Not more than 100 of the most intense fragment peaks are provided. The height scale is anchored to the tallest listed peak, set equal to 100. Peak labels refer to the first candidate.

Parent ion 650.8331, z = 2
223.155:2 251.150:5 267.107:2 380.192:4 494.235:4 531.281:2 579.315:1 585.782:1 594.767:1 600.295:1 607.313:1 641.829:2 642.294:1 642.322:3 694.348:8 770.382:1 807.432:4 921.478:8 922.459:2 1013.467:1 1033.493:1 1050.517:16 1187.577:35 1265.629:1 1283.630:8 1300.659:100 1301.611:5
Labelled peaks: 531.281 [y4]; 694.348 [y5 +Y]; 807.432 [y6 +I]; 921.478 [y7 +N]; 1050.517 [y8 +E]; 1187.577 [y9 +H]; 251.150 [b2 +IH]; 380.192 [b3 +E]; 494.235 [b4 +N]; 607.313 [b5 +I]; 770.382 [b6 +Y]; 1013.467 [b8 +NE]; 1033.493 [y8-NH3]; 585.782 [y9-NH3++]; 223.155 [a2]; 641.829 [precursor-H2O++]; 642.322 [precursor-NH3++]; 1300.659 [precursor]; 267.107 [internal HE]
Ranking: {"IHENIYNELR": 0.99}
Formula: C57H89N17O18 | Mass error: -4.2 ppm | Explained intensity: 90% | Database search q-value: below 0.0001 | Protein: Uncharacterized protein (Amuc_2155, B2UPT5) | Residues: 211-220 | Taxon: Akkermansia muciniphila | Precursor neutral mass: 1299.652 Da | Order taken from the database: N7-E8, L9-R10

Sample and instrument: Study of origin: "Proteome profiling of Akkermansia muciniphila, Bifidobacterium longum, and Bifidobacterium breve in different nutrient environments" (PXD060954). Sample source (organism): Akkermansia muciniphila ATCC BAA-835. Sample conditions: strain: ATCC BAA-835; treatment: monoculture; medium: BHI base medium; material: cell pellet; time: 24 h. Cleaved with trypsin. Instrument | timsTOF Pro.